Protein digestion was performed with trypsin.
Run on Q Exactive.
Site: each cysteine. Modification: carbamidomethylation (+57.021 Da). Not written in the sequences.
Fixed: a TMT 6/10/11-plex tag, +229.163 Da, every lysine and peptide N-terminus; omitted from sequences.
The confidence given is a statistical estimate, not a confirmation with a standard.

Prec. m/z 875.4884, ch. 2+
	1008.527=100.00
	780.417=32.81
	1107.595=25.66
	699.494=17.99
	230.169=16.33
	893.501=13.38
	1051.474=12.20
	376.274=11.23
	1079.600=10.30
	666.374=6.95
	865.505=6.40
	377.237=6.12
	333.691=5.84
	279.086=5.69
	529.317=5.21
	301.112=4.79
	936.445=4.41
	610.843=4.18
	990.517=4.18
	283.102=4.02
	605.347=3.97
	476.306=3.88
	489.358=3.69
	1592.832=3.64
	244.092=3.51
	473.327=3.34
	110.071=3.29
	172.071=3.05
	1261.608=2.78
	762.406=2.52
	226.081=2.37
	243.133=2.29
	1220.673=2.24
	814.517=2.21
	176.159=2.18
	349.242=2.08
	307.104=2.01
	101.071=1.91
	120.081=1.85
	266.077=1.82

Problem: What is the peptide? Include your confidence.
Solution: FVESEDDPLIK
Reliability: 0.99

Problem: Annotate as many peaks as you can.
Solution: y_4 (699.494), intact tag (230.169), b_7 (1051.474), y_1 (376.274), b_1 (377.237), b_6 (936.445), b_3 (605.347), b_2 (476.306), y_2 (489.358), b_9 (1261.608), y_5 (814.517), a_1 (349.242), F immonium (120.081)

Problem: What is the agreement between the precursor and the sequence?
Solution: That is an error of +1.2 ppm, since the calculated m/z is 875.4874.

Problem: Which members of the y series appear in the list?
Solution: y1, y2, y4 and y5.